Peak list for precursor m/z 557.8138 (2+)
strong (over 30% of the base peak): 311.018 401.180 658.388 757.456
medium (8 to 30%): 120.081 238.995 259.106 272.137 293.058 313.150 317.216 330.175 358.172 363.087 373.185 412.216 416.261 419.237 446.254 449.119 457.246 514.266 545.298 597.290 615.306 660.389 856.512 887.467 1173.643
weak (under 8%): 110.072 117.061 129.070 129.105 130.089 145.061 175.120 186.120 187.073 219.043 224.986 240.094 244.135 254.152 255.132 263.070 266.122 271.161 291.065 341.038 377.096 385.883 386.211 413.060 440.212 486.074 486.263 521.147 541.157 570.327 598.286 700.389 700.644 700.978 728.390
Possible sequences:
1. SGNVVIEQLR: 99%
Molecular formula: C47H83N15O16 | Precursor mass error: -1.1 ppm | Matched intensity: 36% | Bonds covered: 7 of 9 | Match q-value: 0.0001 | Precursor neutral mass: 1113.613 Da | Order taken from the database: S1-G2, Q8-L9
Ions assigned:
b2 145.061
y1 175.120
b3 259.106
a4 330.175
b4 358.172
y3 416.261
b5-NH3 440.212
b5 457.246
y4 545.298
b6 570.327
y5 658.388
y6 757.456
y7 856.512

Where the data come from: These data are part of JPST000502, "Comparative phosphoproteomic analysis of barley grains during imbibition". Experimental condition: organism: Hordeum vulgare; strain: Golden Promise; material: embryo; extract: phosphopeptide enrichment (HAMMOC, titania). The proteins had been digested by trypsin. The measurements were made on TripleTOF 5600.